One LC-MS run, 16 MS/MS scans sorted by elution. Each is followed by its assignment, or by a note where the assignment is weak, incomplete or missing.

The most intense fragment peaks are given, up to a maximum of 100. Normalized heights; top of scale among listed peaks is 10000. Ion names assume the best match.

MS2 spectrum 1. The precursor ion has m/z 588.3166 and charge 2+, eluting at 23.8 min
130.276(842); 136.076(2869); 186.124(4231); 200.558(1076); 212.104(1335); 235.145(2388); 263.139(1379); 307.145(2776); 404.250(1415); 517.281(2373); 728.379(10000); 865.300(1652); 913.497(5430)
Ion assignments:
307.145 → y2 +C(cam)K
517.281 → y4 +PI
728.379 → y6 +PN
913.497 → y8 +GK
263.139 → b2 +VY
235.145 → a2
186.124 → internal GK
212.104 → internal PN
136.076 → immonium Y
Candidate sequences:
  VYGKPNPIC(cam)K, 85%
  something unlisted, 15%
Theoretical neutral mass: 1174.6169 Da | Bond coverage: 4 of 9 | Taxon: Mus musculus | Residues whose order the peaks leave open: V1-Y2, G3-K4, P5-N6, P7-I8, C9-K10

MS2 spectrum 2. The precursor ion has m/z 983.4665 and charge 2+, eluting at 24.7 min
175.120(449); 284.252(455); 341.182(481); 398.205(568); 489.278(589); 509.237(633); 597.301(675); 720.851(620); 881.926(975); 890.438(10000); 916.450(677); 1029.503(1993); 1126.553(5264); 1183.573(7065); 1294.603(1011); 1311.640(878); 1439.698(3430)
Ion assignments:
175.120 → y1 +R
489.278 → y4 +EGK
916.450 → y9
1029.503 → y10 +P(ox)
1126.553 → y11 +P
1183.573 → y12 +G
1311.640 → y13 +Q
1439.698 → y15 +GA
890.438 → y19++
1294.603 → y13-NH3
881.926 → y19-NH3++
509.237 → b6-H2O
341.182 → internal PGSV
398.205 → internal PGSVG
Candidate sequences:
  GEPGSVGAQGPP(ox)GPSGEEGKR, 40%
  something unlisted, 60%

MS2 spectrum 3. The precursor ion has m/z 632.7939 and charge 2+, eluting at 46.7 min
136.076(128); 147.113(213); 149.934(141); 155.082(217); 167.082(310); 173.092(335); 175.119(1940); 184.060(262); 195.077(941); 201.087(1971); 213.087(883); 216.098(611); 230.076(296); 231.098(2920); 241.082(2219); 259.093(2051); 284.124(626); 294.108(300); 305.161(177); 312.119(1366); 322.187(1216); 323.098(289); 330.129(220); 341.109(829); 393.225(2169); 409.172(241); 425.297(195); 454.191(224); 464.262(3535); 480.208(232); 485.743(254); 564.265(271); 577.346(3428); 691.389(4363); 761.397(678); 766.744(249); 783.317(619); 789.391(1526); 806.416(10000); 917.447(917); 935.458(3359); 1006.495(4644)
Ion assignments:
175.119 → y1 +R
322.187 → y2 +F
393.225 → y3 +A
464.262 → y4 +A
577.346 → y5 +L
691.389 → y6 +N
806.416 → y7 +N(deam)
935.458 → y8 +E
1006.495 → y9 +A
259.093 → b2 +EE
330.129 → b3 +A
305.161 → y2-NH3
789.391 → y7-NH3
917.447 → y8-H2O
241.082 → b2-H2O
312.119 → b3-H2O
783.317 → b7-H2O
231.098 → a2
173.092 → internal EA-CO
201.087 → internal EA
230.076 → internal N(deam)N
Candidate sequences:
  EEAEN(deam)NLAAFR, 99%
Theoretical neutral mass: 1263.5731 Da | Bond coverage: 9 of 10 | Taxon: Mus musculus | Residues whose order the peaks leave open: none

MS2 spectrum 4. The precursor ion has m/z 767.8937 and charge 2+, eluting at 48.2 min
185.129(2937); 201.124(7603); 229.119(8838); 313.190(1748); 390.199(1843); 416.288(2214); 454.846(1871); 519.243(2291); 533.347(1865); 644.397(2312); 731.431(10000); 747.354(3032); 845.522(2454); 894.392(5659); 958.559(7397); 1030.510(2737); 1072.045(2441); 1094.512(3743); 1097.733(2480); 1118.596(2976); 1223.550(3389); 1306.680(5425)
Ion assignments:
416.288 → y3 +K(fo)IK
644.397 → y5 +VE
731.431 → y6 +S
958.559 → y8 +NL
1118.596 → y9 +C(cam)
1306.680 → y11 +TS
229.119 → b2 +VE
201.124 → a2
Candidate sequences:
  VETSC(cam)NLSVEK(fo)IK, 65%
  VETSC(cam)NLSVEKIK(fo), 20%
Taxon: Mus musculus

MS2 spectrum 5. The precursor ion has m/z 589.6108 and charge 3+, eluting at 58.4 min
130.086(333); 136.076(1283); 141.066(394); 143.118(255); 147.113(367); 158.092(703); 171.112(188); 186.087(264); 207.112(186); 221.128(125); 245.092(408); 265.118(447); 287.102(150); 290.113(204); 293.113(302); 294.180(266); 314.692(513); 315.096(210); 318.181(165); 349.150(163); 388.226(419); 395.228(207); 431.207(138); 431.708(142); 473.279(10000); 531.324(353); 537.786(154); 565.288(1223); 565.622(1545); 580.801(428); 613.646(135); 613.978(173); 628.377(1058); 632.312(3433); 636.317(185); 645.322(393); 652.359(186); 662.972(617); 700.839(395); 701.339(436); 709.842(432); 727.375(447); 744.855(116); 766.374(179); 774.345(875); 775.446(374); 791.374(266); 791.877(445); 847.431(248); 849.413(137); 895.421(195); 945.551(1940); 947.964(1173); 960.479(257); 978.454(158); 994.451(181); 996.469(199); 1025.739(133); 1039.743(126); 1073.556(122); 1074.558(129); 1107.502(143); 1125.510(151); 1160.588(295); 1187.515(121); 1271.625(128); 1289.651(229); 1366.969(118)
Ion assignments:
147.113 → y1 +K
294.180 → y2 +F
395.228 → y3 +T
960.479 → y7
1073.556 → y8 +L
1160.588 → y9 +S
580.801 → y9++
645.322 → y10++ +E
709.842 → y11++ +E
791.374 → y12++ +Y
186.087 → b2 +NA
349.150 → b3 +Y
130.086 → y1-NH3
1271.625 → y10-H2O
636.317 → y10-H2O++
700.839 → y11-H2O++
158.092 → a2
136.076 → immonium Y
701.339 → y11-H2O++ isotope
791.877 → y12++ isotope
1074.558 → y8 isotope
Candidate sequences:
  NAYEESLEH(cam)LETFK, 50%
  NAYEESLE(cam)HLETFK, 10%
  NAYEESLEHLE(cam)TFK, 10%
  something unlisted, 30%

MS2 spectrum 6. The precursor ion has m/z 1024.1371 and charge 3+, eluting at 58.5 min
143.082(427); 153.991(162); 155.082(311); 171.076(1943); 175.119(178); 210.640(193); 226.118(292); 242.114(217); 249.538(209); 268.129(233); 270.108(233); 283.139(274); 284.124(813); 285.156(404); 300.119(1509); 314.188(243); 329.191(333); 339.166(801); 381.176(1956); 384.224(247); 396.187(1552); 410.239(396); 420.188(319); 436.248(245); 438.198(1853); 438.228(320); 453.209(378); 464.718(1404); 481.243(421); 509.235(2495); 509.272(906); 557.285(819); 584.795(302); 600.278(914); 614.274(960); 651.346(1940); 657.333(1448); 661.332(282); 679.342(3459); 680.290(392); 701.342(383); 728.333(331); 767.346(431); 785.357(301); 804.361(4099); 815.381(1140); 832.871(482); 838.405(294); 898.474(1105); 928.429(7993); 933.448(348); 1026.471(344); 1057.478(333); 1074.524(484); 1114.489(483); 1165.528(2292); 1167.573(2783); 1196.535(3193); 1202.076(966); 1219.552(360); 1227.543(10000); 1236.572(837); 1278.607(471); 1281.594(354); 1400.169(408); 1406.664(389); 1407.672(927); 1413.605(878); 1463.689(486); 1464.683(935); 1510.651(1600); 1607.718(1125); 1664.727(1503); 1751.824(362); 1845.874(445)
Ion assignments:
175.119 → y1 +R
329.191 → y3 +GP
557.285 → y5 +PM
701.342 → y7 +SG
815.381 → y9 +GG
928.429 → y10 +P(ox)
464.718 → y10++
1057.478 → y11 +E
1114.489 → y12 +G
1227.543 → y13 +P(ox)
614.274 → y13++
1413.605 → y15 +GE
1510.651 → y16 +P
1607.718 → y17 +P
804.361 → y17++
1664.727 → y18 +G
832.871 → y18++
1196.535 → y25++
438.228 → b5
679.342 → b8 +P(ox)GA
1074.524 → b12
1278.607 → b14 +GF
1406.664 → b15 +Q
1463.689 → b16 +G
661.332 → b8-H2O
410.239 → a5
651.346 → a8
143.082 → internal P(ox)G-CO
155.082 → internal GP
171.076 → internal P(ox)G
226.118 → internal PQ
242.114 → internal P(ox)GA
268.129 → internal P(ox)GP
283.139 → internal GPQ
284.124 → internal PGE
300.119 → internal GEP(ox)
339.166 → internal PP(ox)GA
381.176 → internal P(ox)GPP(ox)
396.187 → internal P(ox)GPQ
438.198 → internal P(ox)GPP(ox)G
453.209 → internal P(ox)GPQG
509.235 → internal P(ox)GPP(ox)GA
600.278 → internal P(ox)GPQGF
Candidate sequences:
  GLP(ox)GPP(ox)GAP(ox)GPQGFQGPPGEP(ox)GEP(ox)GGSGPMGPR, 60%
  something unlisted, 40%

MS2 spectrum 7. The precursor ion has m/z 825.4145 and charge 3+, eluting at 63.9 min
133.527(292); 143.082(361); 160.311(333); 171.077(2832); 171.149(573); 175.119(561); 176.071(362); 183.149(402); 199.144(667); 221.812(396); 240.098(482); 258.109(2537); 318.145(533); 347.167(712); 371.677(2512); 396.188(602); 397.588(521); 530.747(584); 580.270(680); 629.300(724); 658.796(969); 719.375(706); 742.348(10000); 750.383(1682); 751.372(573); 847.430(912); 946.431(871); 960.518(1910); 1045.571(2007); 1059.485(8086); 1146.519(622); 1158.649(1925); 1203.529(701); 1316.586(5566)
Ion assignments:
175.119 → y1 +R
347.167 → y3 +GD
629.300 → y6 +GPQ
742.348 → y7 +P(ox)
371.677 → y7++
946.431 → y9 +GF
1059.485 → y10 +P(ox)
1146.519 → y11 +S
1203.529 → y12 +G
1316.586 → y13 +P(ox)
658.796 → y13++
199.144 → b2 +VV
1045.571 → b12
1158.649 → b13 +L
171.149 → a2
143.082 → internal AA
171.077 → internal P(ox)G
240.098 → internal P(ox)GS-H2O
258.109 → internal P(ox)GS
318.145 → internal P(ox)GF
396.188 → internal P(ox)GPQ
Candidate sequences:
  VVPLP(ox)GPP(ox)GAAGLP(ox)GSP(ox)GFP(ox)GPQGDR, 30%
  something unlisted, 70%

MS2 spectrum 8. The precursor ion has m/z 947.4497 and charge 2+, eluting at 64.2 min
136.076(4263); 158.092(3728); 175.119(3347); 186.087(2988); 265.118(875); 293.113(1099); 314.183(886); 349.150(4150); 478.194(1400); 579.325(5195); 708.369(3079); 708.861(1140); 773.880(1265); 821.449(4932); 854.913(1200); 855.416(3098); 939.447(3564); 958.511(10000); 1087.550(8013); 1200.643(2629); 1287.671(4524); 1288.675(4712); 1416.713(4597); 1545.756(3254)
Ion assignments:
175.119 → y1 +R
579.325 → y4 +TFK(fo)
708.369 → y5 +E
821.449 → y6 +L
958.511 → y7 +H
1087.550 → y8 +E
1200.643 → y9 +L
1287.671 → y10 +S
1416.713 → y11 +E
708.861 → y11++
1545.756 → y12 +E
854.913 → y13++ +Y
186.087 → b2 +NA
349.150 → b3 +Y
478.194 → b4 +E
314.183 → y2-NH3
158.092 → a2
265.118 → internal YE-CO
293.113 → internal YE
136.076 → immonium Y
1288.675 → y10 isotope
Candidate sequences:
  NAYEESLEHLETFK(fo)R, 90%
Theoretical neutral mass: 1892.8905 Da | Bond coverage: 11 of 14 | Residues whose order the peaks leave open: N1-A2, T12-K14

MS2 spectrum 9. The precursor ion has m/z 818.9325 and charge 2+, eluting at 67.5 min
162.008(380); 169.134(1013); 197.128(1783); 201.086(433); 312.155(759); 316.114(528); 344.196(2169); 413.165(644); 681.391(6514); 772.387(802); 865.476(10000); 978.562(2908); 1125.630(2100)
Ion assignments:
681.391 → y6
865.476 → y8 +PS
978.562 → y9 +L
1125.630 → y10 +F
201.086 → b2 +AE
316.114 → b3 +D
413.165 → b4 +P
772.387 → b7 +VFL
169.134 → internal PV-CO
197.128 → internal PV
312.155 → internal DPV
344.196 → internal PVF
Candidate sequences:
  AEDPVFLPSPPSK(fo)PK, 85%
  something unlisted, 15%
Theoretical neutral mass: 1635.8508 Da | Bond coverage: 7 of 14 | Taxon: Mus musculus | Residues whose order the peaks leave open: A1-E2, P8-S9, P10-K15

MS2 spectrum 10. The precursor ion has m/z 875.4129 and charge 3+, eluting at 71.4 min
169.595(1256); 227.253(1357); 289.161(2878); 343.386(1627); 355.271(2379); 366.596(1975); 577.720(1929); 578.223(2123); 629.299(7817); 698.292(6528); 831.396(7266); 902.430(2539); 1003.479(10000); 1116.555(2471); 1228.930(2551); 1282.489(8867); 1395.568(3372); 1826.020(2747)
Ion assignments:
289.161 → y3 +GGR
629.299 → y6 +PQD
831.396 → y8 +TT
902.430 → y9 +A
1003.479 → y10 +T
1116.555 → y11 +I
577.720 → b10++
1282.489 → b11 +Q
1395.568 → b12 +L
698.292 → b12++
578.223 → b10++ isotope
Candidate sequences:
  C(cam)QLSHEGC(cam)Q(-nh3)AQLLITATTPQDGGR, 20%
  C(cam)Q(-nh3)LSHEGC(cam)QAQLLITATTPQDGGR, 20%
  something unlisted, 60%

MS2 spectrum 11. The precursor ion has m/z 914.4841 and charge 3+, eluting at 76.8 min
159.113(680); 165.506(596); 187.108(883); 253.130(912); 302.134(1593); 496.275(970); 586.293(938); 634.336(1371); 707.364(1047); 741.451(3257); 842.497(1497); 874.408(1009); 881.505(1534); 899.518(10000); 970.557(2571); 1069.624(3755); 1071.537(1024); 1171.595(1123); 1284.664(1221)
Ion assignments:
741.451 → y6
842.497 → y7 +T
899.518 → y8 +G
970.557 → y9 +A
1069.624 → y10 +V
187.108 → b2 +SV
302.134 → b3 +D
874.408 → b8
586.293 → b11++ +PVT
1284.664 → b12 +L
707.364 → b13++ +E
881.505 → y8-H2O
159.113 → a2
496.275 → internal PELK(fo)
Candidate sequences:
  SVDVTEKDPVTLEC(cam)VVAGTPELK(fo)VK, 40%
  something unlisted, 60%

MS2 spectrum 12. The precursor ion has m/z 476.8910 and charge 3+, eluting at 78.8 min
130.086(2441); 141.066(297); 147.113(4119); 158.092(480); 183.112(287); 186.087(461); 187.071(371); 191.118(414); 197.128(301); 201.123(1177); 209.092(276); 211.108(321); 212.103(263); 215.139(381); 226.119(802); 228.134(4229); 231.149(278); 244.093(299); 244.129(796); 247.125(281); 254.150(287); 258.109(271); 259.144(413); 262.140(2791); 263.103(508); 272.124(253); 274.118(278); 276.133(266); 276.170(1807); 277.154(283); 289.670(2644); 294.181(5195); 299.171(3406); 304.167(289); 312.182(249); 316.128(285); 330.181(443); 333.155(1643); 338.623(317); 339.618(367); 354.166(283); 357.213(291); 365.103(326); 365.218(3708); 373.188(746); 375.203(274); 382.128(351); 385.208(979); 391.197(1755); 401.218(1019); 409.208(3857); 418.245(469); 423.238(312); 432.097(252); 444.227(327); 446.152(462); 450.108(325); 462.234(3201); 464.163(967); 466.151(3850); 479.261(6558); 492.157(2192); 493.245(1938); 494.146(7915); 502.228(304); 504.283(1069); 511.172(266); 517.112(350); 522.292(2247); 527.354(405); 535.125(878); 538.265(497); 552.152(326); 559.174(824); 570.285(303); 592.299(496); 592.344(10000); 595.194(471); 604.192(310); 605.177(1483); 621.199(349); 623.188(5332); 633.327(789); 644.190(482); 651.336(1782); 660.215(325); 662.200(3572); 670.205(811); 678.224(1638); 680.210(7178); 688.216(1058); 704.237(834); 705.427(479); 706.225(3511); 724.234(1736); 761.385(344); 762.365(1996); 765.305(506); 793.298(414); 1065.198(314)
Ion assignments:
147.113 → y1 +K
294.181 → y2 +F
365.218 → y3 +A
183.112 → y3++
479.261 → y4 +N
592.344 → y5 +L
705.427 → y6 +I
365.103 → b4
494.146 → b5 +E
623.188 → b6 +E
724.234 → b7 +T
130.086 → y1-NH3
276.170 → y2-H2O
277.154 → y2-NH3
462.234 → y4-NH3
605.177 → b6-H2O
706.225 → b7-H2O
466.151 → a5
595.194 → a6
158.092 → internal NA-CO
186.087 → internal NA
197.128 → internal TI-H2O
215.139 → internal TI
228.134 → internal LN
299.171 → internal LNA
333.155 → internal NAF
Candidate sequences:
  GADPEETILNAFK + an aluminium ion in place of three protons (+23.958 Da) (site open), 90%
Taxon: Mus musculus

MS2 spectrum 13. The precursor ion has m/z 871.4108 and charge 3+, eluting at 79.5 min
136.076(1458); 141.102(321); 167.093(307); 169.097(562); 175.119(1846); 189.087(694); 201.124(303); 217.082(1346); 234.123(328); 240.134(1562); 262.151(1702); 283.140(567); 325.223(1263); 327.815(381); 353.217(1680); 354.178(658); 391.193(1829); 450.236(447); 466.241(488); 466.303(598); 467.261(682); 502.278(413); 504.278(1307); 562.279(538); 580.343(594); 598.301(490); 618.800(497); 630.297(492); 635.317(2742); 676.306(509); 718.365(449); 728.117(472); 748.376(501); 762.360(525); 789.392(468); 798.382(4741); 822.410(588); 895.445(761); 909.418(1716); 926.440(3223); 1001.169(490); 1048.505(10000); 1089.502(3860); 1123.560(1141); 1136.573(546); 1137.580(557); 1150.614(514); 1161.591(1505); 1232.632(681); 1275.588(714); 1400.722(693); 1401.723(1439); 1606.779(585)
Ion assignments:
175.119 → y1 +R
391.193 → y3 +TD
504.278 → y4 +L
635.317 → y5 +M
798.382 → y6 +Y
926.440 → y7 +Q
1089.502 → y8 +Y
217.082 → b2 +SE
676.306 → b6
789.392 → b7 +I
1136.573 → b10 +FSI
762.360 → b14++
909.418 → y7-NH3
189.087 → a2
141.102 → internal AP-CO
169.097 → internal AP
201.124 → internal SI
502.278 → internal PPH(cam)I
136.076 → immonium Y
1137.580 → b10 isotope
Candidate sequences:
  SEAPPH(cam)IFSISDNAYQYMLTDR, 70%
  something unlisted, 30%

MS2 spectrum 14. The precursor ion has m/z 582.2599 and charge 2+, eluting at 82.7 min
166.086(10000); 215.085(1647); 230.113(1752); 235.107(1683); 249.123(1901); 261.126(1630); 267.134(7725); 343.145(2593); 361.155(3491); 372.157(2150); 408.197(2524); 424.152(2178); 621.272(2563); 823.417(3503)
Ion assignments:
166.086 → y1 +F
267.134 → y2 +T
361.155 → b3 +MTQ
621.272 → b5 +IM(ox)
249.123 → y2-H2O
215.085 → b2-H2O
343.145 → b3-H2O
230.113 → internal TQ
261.126 → internal IM(ox)
408.197 → internal IM(ox)F
424.152 → internal M(ox)FE
Candidate sequences:
  MTQIM(ox)FETF, 98%
Theoretical neutral mass: 1162.5039 Da | Bond coverage: 4 of 8 | Residues whose order the peaks leave open: M1-Q3, I4-M5, F6-E7

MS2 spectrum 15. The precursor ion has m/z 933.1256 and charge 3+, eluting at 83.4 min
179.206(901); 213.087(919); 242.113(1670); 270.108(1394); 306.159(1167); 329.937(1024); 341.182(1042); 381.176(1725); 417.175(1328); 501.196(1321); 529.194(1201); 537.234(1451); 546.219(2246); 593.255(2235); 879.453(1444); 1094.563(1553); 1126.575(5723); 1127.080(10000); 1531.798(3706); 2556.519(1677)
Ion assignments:
879.453 → y8
1531.798 → y14
1126.575 → y21++
270.108 → b2 +(cam)-DP
417.175 → b3 +F
546.219 → b4 +E
242.113 → a2
213.087 → internal PD
341.182 → internal PDK
381.176 → internal PPDA
593.255 → internal PPDAPD
1127.080 → y21++ isotope
Candidate sequences:
  (cam)-DPFEPPDAPDKPIVEDVTSNSMLVK, 35%
  something unlisted, 65%

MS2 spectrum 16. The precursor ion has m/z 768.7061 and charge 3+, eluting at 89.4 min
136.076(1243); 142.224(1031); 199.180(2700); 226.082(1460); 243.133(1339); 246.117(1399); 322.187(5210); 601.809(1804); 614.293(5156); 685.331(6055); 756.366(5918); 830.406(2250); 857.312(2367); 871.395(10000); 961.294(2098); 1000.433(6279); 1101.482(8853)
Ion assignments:
322.187 → y2 +FR
614.293 → y4 +YE
685.331 → y5 +A
756.366 → y6 +A
871.395 → y7 +D
1000.433 → y8 +E
1101.482 → y9 +T
199.180 → a2
243.133 → internal LE
136.076 → immonium Y
Candidate sequences:
  ILENEFTVSGLTEDAAYEFR, 90%
Theoretical neutral mass: 2303.0958 Da | Bond coverage: 7 of 19 | Taxon: Mus musculus | Residues whose order the peaks leave open: I1-L11, Y17-E18, F19-R20

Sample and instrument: This one is from Mus musculus. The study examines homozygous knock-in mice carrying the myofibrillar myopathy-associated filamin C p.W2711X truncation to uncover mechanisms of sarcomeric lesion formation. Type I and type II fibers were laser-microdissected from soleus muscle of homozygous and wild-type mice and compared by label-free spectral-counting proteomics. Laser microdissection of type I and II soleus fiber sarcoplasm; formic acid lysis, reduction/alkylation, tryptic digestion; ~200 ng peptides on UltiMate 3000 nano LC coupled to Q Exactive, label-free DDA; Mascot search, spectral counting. Sample details: material: soleus muscle fiber sarcoplasm, laser-microdissected; extract: tryptic digest. The protease used was trypsin. These spectra were measured on Q Exactive.